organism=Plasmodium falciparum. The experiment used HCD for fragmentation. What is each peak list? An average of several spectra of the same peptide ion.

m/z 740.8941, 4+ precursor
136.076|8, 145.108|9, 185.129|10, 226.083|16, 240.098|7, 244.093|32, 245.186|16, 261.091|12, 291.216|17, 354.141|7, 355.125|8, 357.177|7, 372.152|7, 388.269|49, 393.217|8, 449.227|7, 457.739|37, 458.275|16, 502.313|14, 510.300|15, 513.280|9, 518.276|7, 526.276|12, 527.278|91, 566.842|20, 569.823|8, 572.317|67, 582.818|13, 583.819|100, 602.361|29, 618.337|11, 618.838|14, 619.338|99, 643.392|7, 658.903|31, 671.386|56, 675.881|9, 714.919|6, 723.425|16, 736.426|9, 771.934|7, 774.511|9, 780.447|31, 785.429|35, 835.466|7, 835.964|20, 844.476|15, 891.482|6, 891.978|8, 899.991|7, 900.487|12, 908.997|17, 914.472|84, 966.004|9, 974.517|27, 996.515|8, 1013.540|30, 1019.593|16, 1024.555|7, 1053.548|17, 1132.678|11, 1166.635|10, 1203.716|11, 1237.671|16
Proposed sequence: [iTRAQ4plex]-LAENVNEVMEQNELALNMK[iTRAQ4plex]NPK[iTRAQ4plex], secure, 99%
Molecular formula: C118[13C]9H214N33[15N]3O40S2
Residues whose order the peaks leave open: L1-E3, N17-M18
Interpreted peaks:
145.108 → whole tag
185.129 → int(LA)
226.083 → int(EN-H2O)
244.093 → int(EN)
261.091 → int(ME)
291.216 → y1
354.141 → int(EQN-H2O)
357.177 → int(NEL)
372.152 → int(EQN)
388.269 → y2
458.275 → b3
502.313 → y3
510.300 → y6 2+
566.842 → y7 2+
572.317 → b4
602.361 → y8 2+
643.392 → a5
658.903 → y9 2+
671.386 → b5
714.919 → y10-NH3 2+
723.425 → y10 2+
771.934 → y11-NH3 2+
774.511 → y4
780.447 → y11 2+
785.429 → b6
835.466 → y12-H2O 2+
835.964 → y12-NH3 2+
844.476 → y12 2+
899.991 → y13-H2O 2+
900.487 → y13-NH3 2+
908.997 → y13 2+
914.472 → b7
966.004 → y14-NH3 2+
974.517 → y14 2+
996.515 → b8-NH3
1013.540 → b8
1019.593 → y6
1132.678 → y7
1203.716 → y8